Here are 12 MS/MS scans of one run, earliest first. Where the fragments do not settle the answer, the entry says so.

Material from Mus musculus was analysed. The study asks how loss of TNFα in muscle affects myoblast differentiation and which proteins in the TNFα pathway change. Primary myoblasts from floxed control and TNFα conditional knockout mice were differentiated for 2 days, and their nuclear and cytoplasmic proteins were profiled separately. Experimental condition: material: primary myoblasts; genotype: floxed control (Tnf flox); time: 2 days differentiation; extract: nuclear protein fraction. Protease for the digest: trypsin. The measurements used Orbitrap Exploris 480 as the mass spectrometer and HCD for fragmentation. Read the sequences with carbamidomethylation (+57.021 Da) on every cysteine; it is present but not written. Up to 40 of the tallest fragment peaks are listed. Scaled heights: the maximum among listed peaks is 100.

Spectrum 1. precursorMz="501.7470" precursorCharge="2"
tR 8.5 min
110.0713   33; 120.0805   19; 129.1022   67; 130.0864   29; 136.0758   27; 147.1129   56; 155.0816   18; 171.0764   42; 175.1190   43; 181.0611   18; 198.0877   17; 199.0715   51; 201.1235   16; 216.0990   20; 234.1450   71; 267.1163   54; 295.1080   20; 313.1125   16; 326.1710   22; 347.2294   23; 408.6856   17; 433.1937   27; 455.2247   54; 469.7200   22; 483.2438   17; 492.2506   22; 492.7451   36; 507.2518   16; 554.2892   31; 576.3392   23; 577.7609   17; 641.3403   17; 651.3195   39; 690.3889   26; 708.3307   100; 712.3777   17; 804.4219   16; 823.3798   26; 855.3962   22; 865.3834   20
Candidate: (+26.02)-DGNNTQLSK (probable, 85%)
Calculated mass: 1001.4778 Da
Explained intensity: 37%
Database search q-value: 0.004
Source protein: Protein S100-A11 (S100a11, P50543)
Protein positions: 23-31
Precursor neutral mass: 1001.479 Da
Fragment ions:
110.0713   33 (unknown); 120.0805   19 (unknown); 129.1022   67 (y(1)-18); 130.0864   29 (y(1)-17); 136.0758   27 (unknown); 147.1129   56 (y(1)); 155.0816   18 (unknown); 171.0764   42 (a(2)); 175.1190   43 (unknown); 181.0611   18 (b(2)-18); 198.0877   17 (unknown); 199.0715   51 (b(2)); 201.1235   16 (unknown); 216.0990   20 (unknown); 234.1450   71 (y(2)); 267.1163   54 (unknown); 295.1080   20 (unknown); 313.1125   16 (b(3)); 326.1710   22 (unknown); 347.2294   23 (y(3)); 408.6856   17 (unknown); 433.1937   27 (unknown); 455.2247   54 (unknown); 469.7200   22 (unknown); 483.2438   17 (unknown); 492.2506   22 (unknown); 492.7451   36 (prec-18^2); 507.2518   16 (unknown); 554.2892   31 (unknown); 576.3392   23 (y(5)); 577.7609   17 (unknown); 641.3403   17 (unknown); 651.3195   39 (unknown); 690.3889   26 (unknown); 708.3307   100 (unknown); 712.3777   17 (unknown); 804.4219   16 (y(7)); 823.3798   26 (unknown); 855.3962   22 (unknown); 865.3834   20 (unknown)

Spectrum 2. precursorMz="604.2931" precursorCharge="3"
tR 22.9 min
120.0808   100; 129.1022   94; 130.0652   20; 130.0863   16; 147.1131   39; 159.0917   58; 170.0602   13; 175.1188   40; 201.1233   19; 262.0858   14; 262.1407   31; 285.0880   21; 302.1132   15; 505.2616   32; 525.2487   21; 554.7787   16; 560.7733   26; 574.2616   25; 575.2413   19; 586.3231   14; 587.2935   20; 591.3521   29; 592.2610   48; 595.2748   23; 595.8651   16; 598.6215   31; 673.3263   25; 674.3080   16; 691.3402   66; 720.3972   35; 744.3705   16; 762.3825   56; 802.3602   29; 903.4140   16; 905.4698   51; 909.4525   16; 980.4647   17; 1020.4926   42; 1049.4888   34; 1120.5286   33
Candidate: KTCTTVAFT(-18.01)QVNSEDK (possible, 40%)
Precursor neutral mass: 1809.857 Da
Fragment ions:
120.0808   100 (immonium F); 129.1022   94 (y(1)-18); 130.0652   20 (unknown); 130.0863   16 (y(1)-17); 147.1131   39 (y(1)); 159.0917   58 (unknown); 170.0602   13 (unknown); 175.1188   40 (unknown); 201.1233   19 (int TV); 262.0858   14 (int TC); 262.1407   31 (y(2)); 285.0880   21 (unknown); 302.1132   15 (unknown); 505.2616   32 (unknown); 525.2487   21 (y(9)^2); 554.7787   16 (unknown); 560.7733   26 (b(10)^2); 574.2616   25 (b(5)-18); 575.2413   19 (b(5)-17); 586.3231   14 (unknown); 587.2935   20 (unknown); 591.3521   29 (unknown); 592.2610   48 (y(5)); 595.2748   23 (unknown); 595.8651   16 (unknown); 598.6215   31 (prec-17^3); 673.3263   25 (b(6)-18); 674.3080   16 (b(6)-17); 691.3402   66 (b(6)); 720.3972   35 (unknown); 744.3705   16 (b(7)-18); 762.3825   56 (b(7)); 802.3602   29 (y(7)-17); 903.4140   16 (unknown); 905.4698   51 (unknown); 909.4525   16 (b(8)); 980.4647   17 (unknown); 1020.4926   42 (unknown); 1049.4888   34 (y(9)); 1120.5286   33 (unknown)

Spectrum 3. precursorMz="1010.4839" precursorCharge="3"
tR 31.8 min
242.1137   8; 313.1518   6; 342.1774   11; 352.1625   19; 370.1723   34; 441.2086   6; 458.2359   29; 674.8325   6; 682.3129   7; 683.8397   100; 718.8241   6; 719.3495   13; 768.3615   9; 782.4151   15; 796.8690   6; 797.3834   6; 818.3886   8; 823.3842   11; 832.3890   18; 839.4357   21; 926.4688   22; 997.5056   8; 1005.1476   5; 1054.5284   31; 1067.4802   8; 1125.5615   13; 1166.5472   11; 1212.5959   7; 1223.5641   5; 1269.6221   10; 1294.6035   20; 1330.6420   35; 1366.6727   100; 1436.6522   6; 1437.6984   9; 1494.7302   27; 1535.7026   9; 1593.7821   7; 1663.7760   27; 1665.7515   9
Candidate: GPSGAP(+15.99)GPDGNKGEAGAVGAPGSAGASGPGGLPGER (unlikely, 35%)
Precursor neutral mass: 3028.430 Da
Fragment ions:
242.1137   8 (b(3)); 313.1518   6 (int PSGA); 342.1774   11 (a(5)); 352.1625   19 (b(5)-18); 370.1723   34 (b(5)); 441.2086   6 (y(4)-17); 458.2359   29 (y(4)); 674.8325   6 (y(16)-18^2); 682.3129   7 (unknown); 683.8397   100 (y(16)^2); 718.8241   6 (b(17)^2); 719.3495   13 (unknown); 768.3615   9 (b(18)^2); 782.4151   15 (y(8)); 796.8690   6 (b(19)^2); 797.3834   6 (unknown); 818.3886   8 (unknown); 823.3842   11 (b(20)-18^2); 832.3890   18 (b(20)^2); 839.4357   21 (y(9)); 926.4688   22 (y(10)); 997.5056   8 (y(11)); 1005.1476   5 (unknown); 1054.5284   31 (y(12)); 1067.4802   8 (unknown); 1125.5615   13 (y(13)); 1166.5472   11 (unknown); 1212.5959   7 (y(14)); 1223.5641   5 (unknown); 1269.6221   10 (y(15)); 1294.6035   20 (unknown); 1330.6420   35 (y(31)^2); 1366.6727   100 (y(16)); 1436.6522   6 (b(17)); 1437.6984   9 (y(17)); 1494.7302   27 (y(18)); 1535.7026   9 (b(18)); 1593.7821   7 (unknown); 1663.7760   27 (b(20)); 1665.7515   9 (unknown)

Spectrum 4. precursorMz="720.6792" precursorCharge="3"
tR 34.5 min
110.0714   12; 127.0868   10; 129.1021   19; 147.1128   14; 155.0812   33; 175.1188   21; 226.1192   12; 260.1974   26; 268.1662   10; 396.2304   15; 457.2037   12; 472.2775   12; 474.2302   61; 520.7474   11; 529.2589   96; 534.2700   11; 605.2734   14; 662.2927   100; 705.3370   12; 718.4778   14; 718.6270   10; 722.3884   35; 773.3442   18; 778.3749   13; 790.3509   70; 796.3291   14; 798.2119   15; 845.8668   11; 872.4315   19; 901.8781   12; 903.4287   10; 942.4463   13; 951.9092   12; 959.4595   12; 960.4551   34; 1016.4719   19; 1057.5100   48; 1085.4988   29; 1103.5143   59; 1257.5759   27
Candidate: GPAGPPGPP(+15.99)GASGSPGLQGMP(+15.99)GER (possible, 60%) / GPAGPP(+15.99)GPPGASGSPGLQGMP(+15.99)GER (unlikely, 5%)
Too few site-determining ions to place the modification firmly.
Precursor neutral mass: 2159.016 Da
Fragment ions, assuming the first:
110.0714   12 (unknown); 127.0868   10 (a(2)); 129.1021   19 (unknown); 147.1128   14 (unknown); 155.0812   33 (b(2)); 175.1188   21 (y(1)); 226.1192   12 (b(3)); 260.1974   26 (unknown); 268.1662   10 (int PGL); 396.2304   15 (unknown); 457.2037   12 (y(4)-17); 472.2775   12 (unknown); 474.2302   61 (y(4)); 520.7474   11 (y(10)-17^2); 529.2589   96 (y(10)^2); 534.2700   11 (b(7)); 605.2734   14 (y(5)); 662.2927   100 (y(6)); 705.3370   12 (unknown); 718.4778   14 (unknown); 718.6270   10 (unknown); 722.3884   35 (unknown); 773.3442   18 (unknown); 778.3749   13 (unknown); 790.3509   70 (y(7)); 796.3291   14 (unknown); 798.2119   15 (unknown); 845.8668   11 (unknown); 872.4315   19 (b(11)); 901.8781   12 (unknown); 903.4287   10 (y(8)); 942.4463   13 (y(9)-18); 951.9092   12 (unknown); 959.4595   12 (b(12)); 960.4551   34 (y(9)); 1016.4719   19 (b(13)); 1057.5100   48 (y(10)); 1085.4988   29 (b(14)-18); 1103.5143   59 (b(14)); 1257.5759   27 (b(16))

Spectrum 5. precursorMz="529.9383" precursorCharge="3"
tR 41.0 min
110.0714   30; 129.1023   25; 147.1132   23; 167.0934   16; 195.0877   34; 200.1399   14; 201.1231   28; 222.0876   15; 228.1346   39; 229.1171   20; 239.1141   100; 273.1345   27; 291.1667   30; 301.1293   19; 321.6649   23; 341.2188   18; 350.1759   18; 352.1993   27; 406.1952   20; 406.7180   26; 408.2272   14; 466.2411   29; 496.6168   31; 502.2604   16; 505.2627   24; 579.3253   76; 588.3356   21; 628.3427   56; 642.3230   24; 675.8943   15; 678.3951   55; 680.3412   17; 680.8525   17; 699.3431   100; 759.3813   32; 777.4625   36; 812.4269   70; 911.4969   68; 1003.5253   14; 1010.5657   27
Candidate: none found
Precursor neutral mass: 1586.793 Da

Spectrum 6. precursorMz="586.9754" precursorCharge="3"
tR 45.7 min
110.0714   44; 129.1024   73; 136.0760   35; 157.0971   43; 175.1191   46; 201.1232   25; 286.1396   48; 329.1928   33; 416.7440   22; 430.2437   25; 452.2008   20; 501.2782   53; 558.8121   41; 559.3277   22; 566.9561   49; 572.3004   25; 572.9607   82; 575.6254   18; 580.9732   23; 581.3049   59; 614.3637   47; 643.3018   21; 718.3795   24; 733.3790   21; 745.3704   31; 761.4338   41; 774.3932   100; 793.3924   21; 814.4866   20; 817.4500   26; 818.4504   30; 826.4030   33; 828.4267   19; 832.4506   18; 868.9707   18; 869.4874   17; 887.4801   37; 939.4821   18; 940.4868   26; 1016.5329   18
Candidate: none found
Precursor neutral mass: 1757.904 Da

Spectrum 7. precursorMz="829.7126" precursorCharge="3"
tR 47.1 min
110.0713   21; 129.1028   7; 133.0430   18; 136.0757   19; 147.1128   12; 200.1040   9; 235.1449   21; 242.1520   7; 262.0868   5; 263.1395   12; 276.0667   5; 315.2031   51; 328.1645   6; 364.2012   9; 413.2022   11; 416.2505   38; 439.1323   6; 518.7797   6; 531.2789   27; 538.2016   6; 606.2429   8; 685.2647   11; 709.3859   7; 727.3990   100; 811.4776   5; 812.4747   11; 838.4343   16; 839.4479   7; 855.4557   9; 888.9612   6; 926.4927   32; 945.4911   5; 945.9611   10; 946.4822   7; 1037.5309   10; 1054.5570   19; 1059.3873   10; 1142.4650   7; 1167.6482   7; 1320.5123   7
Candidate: VYCDFSTGETCIQAQPVN(+0.98)TPAK (confident, 99%)
Elemental formula: C106H163N27O38S2
Calculated mass: 2486.1094 Da
Explained intensity: 82%
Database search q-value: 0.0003
Source protein: Collagen alpha-2(I) chain (Col1a2, Q01149)
Protein positions: 1199-1220
Precursor neutral mass: 2486.116 Da
Fragment ions:
110.0713   21 (unknown); 129.1028   7 (y(1)-18); 133.0430   18 (immonium C(cam)); 136.0757   19 (immonium Y); 147.1128   12 (y(1)); 200.1040   9 (int QA); 235.1449   21 (a(2)); 242.1520   7 (int IQ); 262.0868   5 (int TC); 263.1395   12 (b(2)); 276.0667   5 (int CD); 315.2031   51 (y(3)); 328.1645   6 (int QAQ); 364.2012   9 (y(7)^2); 413.2022   11 (int PVN(+0.98)T); 416.2505   38 (y(4)); 439.1323   6 (int YCD); 518.7797   6 (y(10)-18^2); 531.2789   27 (y(5)); 538.2016   6 (b(4)); 606.2429   8 (unknown); 685.2647   11 (b(5)); 709.3859   7 (y(7)-18); 727.3990   100 (y(7)); 811.4776   5 (unknown); 812.4747   11 (unknown); 838.4343   16 (y(8)-17); 839.4479   7 (unknown); 855.4557   9 (y(8)); 888.9612   6 (unknown); 926.4927   32 (y(9)); 945.4911   5 (unknown); 945.9611   10 (unknown); 946.4822   7 (unknown); 1037.5309   10 (y(10)-17); 1054.5570   19 (y(10)); 1059.3873   10 (unknown); 1142.4650   7 (unknown); 1167.6482   7 (y(11)); 1320.5123   7 (unknown)

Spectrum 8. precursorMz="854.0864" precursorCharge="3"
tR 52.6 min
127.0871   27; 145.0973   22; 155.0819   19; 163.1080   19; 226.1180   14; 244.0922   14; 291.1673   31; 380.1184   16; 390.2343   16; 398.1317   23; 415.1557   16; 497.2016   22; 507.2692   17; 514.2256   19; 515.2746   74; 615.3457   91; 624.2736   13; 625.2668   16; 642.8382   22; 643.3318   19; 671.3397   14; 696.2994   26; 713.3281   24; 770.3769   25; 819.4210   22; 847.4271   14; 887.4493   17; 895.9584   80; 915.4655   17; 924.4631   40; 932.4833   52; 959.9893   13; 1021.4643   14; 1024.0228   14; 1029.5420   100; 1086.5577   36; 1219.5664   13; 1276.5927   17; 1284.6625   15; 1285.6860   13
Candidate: not identified
Precursor neutral mass: 2559.237 Da

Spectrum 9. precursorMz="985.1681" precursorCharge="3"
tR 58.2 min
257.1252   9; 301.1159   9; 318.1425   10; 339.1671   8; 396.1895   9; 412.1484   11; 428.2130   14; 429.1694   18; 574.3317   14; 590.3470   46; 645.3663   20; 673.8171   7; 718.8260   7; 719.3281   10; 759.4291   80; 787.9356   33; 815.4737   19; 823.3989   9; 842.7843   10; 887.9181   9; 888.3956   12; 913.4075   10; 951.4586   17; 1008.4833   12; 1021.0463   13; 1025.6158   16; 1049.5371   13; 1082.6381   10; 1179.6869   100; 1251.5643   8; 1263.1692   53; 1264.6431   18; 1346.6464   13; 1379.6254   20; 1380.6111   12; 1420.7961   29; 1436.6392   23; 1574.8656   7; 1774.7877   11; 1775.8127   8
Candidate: GDAGQP(+15.99)GEKGPP(+15.99)GAQGPPGSPGPLGIAGLTGAR (unlikely, 35%)
Precursor neutral mass: 2952.482 Da
Fragment ions:
257.1252   9 (int AGQ); 301.1159   9 (b(4)); 318.1425   10 (unknown); 339.1671   8 (int PP(+15.99)GA); 396.1895   9 (int PGSPG); 412.1484   11 (b(5)-17); 428.2130   14 (int P(+15.99)GEK); 429.1694   18 (b(5)); 574.3317   14 (y(6)); 590.3470   46 (y(13)^2); 645.3663   20 (y(7)); 673.8171   7 (unknown); 718.8260   7 (b(16)^2); 719.3281   10 (b(16)^2 isotope); 759.4291   80 (y(17)^2); 787.9356   33 (y(18)^2); 815.4737   19 (y(9)); 823.3989   9 (unknown); 842.7843   10 (unknown); 887.9181   9 (b(20)^2); 888.3956   12 (unknown); 913.4075   10 (b(10)); 951.4586   17 (unknown); 1008.4833   12 (unknown); 1021.0463   13 (y(23)^2); 1025.6158   16 (y(11)); 1049.5371   13 (unknown); 1082.6381   10 (y(12)); 1179.6869   100 (y(13)); 1251.5643   8 (b(14)); 1263.1692   53 (y(28)^2); 1264.6431   18 (unknown); 1346.6464   13 (unknown); 1379.6254   20 (b(15)); 1380.6111   12 (unknown); 1420.7961   29 (y(16)); 1436.6392   23 (b(16)); 1574.8656   7 (y(18)); 1774.7877   11 (b(20)); 1775.8127   8 (unknown)

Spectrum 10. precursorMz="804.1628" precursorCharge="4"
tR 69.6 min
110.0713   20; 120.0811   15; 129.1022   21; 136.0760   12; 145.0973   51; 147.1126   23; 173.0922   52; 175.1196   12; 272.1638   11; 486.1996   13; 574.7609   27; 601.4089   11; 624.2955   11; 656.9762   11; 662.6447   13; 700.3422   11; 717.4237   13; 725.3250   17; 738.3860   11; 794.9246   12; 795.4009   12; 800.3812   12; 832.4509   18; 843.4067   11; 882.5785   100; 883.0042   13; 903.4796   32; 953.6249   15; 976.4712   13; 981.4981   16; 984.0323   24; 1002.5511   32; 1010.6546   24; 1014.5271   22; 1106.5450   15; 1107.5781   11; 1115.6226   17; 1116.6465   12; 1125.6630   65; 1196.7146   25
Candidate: TAVID(-18.01)HHNYDVSDLGQHTLIVADTENLLK (unlikely, 20%) / TAVIDHHNYD(-18.01)VSDLGQHTLIVADTENLLK (unlikely, 20%)
Too few site-determining ions to place the modification firmly.
Precursor neutral mass: 3212.622 Da
Fragment ions, assuming the first:
110.0713   20 (immonium H); 120.0811   15 (unknown); 129.1022   21 (y(1)-18); 136.0760   12 (immonium Y); 145.0973   51 (a(2)); 147.1126   23 (y(1)); 173.0922   52 (b(2)); 175.1196   12 (unknown); 272.1638   11 (b(3)); 486.1996   13 (unknown); 574.7609   27 (b(10)^2); 601.4089   11 (unknown); 624.2955   11 (b(11)^2); 656.9762   11 (unknown); 662.6447   13 (b(18)^3); 700.3422   11 (b(19)^3); 717.4237   13 (y(6)); 725.3250   17 (b(13)^2); 738.3860   11 (unknown); 794.9246   12 (unknown); 795.4009   12 (unknown); 800.3812   12 (unknown); 832.4509   18 (y(7)); 843.4067   11 (unknown); 882.5785   100 (unknown); 883.0042   13 (y(16)^2); 903.4796   32 (y(8)); 953.6249   15 (unknown); 976.4712   13 (unknown); 981.4981   16 (y(26)^3); 984.0323   24 (y(18)^2); 1002.5511   32 (y(9)); 1010.6546   24 (unknown); 1014.5271   22 (y(27)^3); 1106.5450   15 (b(20)^2); 1107.5781   11 (unknown); 1115.6226   17 (y(10)); 1116.6465   12 (unknown); 1125.6630   65 (unknown); 1196.7146   25 (unknown)

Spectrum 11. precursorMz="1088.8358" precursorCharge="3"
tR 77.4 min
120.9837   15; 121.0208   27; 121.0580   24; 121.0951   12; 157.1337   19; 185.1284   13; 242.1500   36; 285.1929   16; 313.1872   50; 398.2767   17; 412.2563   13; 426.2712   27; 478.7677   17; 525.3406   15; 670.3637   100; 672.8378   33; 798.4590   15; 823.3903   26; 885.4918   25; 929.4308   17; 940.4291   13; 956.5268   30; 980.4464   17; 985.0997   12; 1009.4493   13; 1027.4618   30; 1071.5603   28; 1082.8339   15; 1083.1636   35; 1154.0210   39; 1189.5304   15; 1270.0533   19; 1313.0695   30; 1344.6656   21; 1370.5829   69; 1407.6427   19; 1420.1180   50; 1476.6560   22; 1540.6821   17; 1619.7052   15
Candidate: unidentified
Precursor neutral mass: 3263.486 Da

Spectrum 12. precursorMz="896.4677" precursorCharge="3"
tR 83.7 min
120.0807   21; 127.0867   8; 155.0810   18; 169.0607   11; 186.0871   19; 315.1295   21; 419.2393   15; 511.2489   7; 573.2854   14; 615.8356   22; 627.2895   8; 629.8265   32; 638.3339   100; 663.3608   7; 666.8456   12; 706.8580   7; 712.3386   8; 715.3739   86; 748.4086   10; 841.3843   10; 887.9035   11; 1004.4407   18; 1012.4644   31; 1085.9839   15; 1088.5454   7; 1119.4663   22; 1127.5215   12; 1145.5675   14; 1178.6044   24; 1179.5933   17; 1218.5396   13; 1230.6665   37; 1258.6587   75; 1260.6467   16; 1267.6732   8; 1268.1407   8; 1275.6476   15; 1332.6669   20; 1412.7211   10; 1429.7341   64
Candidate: GPPGRP(+15.99)GLPGADGLPGPP(+15.99)GTMLMLPFR (unlikely, 15%) / GPP(+15.99)GRPGLPGADGLPGPP(+15.99)GTMLMLPFR (unlikely, 15%)
Too few site-determining ions to place the modification firmly.
Precursor neutral mass: 2686.381 Da
Fragment ions, assuming the first:
120.0807   21 (immonium F); 127.0867   8 (a(2)); 155.0810   18 (b(2)); 169.0607   11 (unknown); 186.0871   19 (unknown); 315.1295   21 (unknown); 419.2393   15 (y(3)); 511.2489   7 (int PGADGL); 573.2854   14 (b(13)^2); 615.8356   22 (unknown); 627.2895   8 (unknown); 629.8265   32 (b(14)^2); 638.3339   100 (y(11)^2); 663.3608   7 (y(5)); 666.8456   12 (y(12)^2); 706.8580   7 (b(16)^2); 712.3386   8 (unknown); 715.3739   86 (y(13)^2); 748.4086   10 (b(8)); 841.3843   10 (unknown); 887.9035   11 (unknown); 1004.4407   18 (unknown); 1012.4644   31 (unknown); 1085.9839   15 (unknown); 1088.5454   7 (b(12)); 1119.4663   22 (unknown); 1127.5215   12 (unknown); 1145.5675   14 (b(13)); 1178.6044   24 (y(10)); 1179.5933   17 (unknown); 1218.5396   13 (unknown); 1230.6665   37 (unknown); 1258.6587   75 (b(14)); 1260.6467   16 (unknown); 1267.6732   8 (unknown); 1268.1407   8 (unknown); 1275.6476   15 (y(11)); 1332.6669   20 (y(12)); 1412.7211   10 (b(16)); 1429.7341   64 (y(13))